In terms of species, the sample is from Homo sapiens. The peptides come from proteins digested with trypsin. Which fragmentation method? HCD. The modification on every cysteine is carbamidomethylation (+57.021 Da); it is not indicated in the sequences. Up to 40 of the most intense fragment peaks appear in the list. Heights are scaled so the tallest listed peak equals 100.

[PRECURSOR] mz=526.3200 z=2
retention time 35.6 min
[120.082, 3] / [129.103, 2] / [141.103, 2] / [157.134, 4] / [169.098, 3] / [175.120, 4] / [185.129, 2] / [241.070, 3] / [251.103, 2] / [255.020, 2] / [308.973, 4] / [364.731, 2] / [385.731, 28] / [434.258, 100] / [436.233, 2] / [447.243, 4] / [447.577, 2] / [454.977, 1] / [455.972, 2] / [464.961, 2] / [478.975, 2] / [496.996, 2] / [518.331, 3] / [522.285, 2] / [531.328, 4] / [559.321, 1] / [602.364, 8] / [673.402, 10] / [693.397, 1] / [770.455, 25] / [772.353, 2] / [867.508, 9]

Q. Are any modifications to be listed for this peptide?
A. No, none to report.

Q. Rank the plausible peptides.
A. ALPPAAGSVIR
Assignment confidence: 99%

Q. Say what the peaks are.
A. internal-PA-28 = 141.103, a2 = 157.134, internal-PA = 169.098, y1 = 175.120, b2 = 185.129, y8(2+) = 385.731, y9(2+) = 434.258, y5 = 531.328, y6 = 602.364, y7 = 673.402, y8 = 770.455, y9 = 867.508

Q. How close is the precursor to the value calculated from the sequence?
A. The m/z should be 526.3166 in theory, so the error is +6.5 ppm.

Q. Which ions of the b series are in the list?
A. b2.

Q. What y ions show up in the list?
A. y1, y5, y6, y7, y8 and y9.